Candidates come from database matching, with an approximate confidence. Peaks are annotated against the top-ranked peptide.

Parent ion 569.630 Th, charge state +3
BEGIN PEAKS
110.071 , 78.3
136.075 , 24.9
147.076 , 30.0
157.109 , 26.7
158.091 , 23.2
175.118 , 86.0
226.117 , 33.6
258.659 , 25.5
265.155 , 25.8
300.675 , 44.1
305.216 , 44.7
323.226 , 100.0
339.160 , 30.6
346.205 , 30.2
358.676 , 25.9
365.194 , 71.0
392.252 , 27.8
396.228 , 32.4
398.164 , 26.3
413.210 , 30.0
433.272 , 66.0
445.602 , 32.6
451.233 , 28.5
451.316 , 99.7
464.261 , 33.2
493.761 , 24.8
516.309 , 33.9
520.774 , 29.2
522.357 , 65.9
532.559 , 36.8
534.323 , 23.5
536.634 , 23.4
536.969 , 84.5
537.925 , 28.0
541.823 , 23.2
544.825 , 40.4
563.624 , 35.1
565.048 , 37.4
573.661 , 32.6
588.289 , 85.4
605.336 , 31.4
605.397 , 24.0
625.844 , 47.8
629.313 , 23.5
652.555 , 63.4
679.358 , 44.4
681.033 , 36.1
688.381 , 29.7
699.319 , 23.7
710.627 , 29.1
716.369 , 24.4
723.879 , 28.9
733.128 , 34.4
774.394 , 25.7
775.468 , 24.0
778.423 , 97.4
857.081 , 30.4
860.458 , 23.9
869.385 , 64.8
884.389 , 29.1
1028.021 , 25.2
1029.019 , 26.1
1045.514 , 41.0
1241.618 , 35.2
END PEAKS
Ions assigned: 175.118 y1 +R | 451.233 y3 +FE | 226.117 y3^2+ | 588.289 y4 +H | 358.676 y5^2+ +Q | 1045.514 y8 +ESI | 433.272 b1 +(+304.21)-Q | 534.323 b2 +T | 157.109 y1-18 | 158.091 y1-17 | 699.319 y5-17 | 516.309 b2-18 | 774.394 b4-17 | 860.458 b5-18 | 563.624 precursor-18^3+ | 110.071 imm(H) | 305.216 tag ion
First choice: (+304.21)-QTQESIQHFER
Estimated confidence: 99%
Modifications: a TMTpro tag on the N-terminus | Chemical formula: C67[13C]7H116N20[15N]2O24 | Monoisotopic mass: 1705.8708 Da | Bond coverage: 7 of 10 | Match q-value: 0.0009 | Protein: Putative monooxygenase p33MONOX (KIAA1191, Q96A73) | Organism: Homo sapiens | Observed mass: 1705.868 Da

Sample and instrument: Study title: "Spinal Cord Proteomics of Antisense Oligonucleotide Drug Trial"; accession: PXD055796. The sample derives from Homo sapiens. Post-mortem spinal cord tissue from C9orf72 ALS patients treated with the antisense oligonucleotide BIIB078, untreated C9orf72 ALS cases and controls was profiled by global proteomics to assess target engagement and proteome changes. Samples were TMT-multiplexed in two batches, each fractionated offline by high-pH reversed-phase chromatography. The sample: run type: fraction series; material: spinal cord tissue; extract: high-pH reversed-phase peptide fraction; fraction: 43. Digestion of the proteins employed trypsin. The mass spectrometer used was Orbitrap Astral, with HCD as the fragmentation method.